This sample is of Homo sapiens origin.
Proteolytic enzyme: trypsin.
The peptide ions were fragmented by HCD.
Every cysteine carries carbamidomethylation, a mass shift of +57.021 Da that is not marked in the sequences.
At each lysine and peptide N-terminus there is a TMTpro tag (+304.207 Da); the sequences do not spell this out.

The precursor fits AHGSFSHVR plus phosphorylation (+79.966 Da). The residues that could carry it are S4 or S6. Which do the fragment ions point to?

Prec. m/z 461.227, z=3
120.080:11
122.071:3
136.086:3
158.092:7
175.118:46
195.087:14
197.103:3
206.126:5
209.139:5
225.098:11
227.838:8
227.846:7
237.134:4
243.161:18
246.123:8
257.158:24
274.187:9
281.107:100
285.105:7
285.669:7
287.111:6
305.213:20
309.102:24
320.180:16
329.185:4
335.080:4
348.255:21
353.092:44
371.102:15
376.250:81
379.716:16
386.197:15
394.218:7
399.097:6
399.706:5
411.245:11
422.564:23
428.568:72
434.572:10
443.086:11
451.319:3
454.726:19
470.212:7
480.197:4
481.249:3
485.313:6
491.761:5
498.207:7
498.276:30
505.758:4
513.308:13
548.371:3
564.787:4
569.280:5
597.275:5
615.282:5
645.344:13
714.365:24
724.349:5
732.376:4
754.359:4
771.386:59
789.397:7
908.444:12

The evidence from y4 at 498.276 and y5 at 645.344 fits S4 and not S6. Answer: S4 (AHGS[Phospho]FSHVR).

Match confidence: almost certain
Peak labels: 120.080 (imm. F) | 158.092 (y1-NH3) | 175.118 (y1) | 195.087 (internal-HG) | 197.103 (internal-SH-CO) | 206.126 (y3++) | 209.139 (internal-HV-CO) | 225.098 (internal-SH) | 237.134 (internal-HV) | 257.158 (b2++) | 274.187 (y2) | 285.669 (b3++) | 305.213 (tag ion) | 320.180 (b4-H3PO4++) | 348.255 (a1) | 376.250 (b1) | 386.197 (y7-H3PO4++) | 394.218 (y3-NH3) | 411.245 (y3) | 428.568 (parent-H3PO4+++) | 454.726 (y8-H3PO4++) | 481.249 (y4-NH3) | 485.313 (a2) | 498.276 (y4) | 505.758 (b7-H3PO4++) | 513.308 (b2) | 645.344 (y5) | 714.365 (y6-H3PO4) | 771.386 (y7-H3PO4) | 908.444 (y8-H3PO4)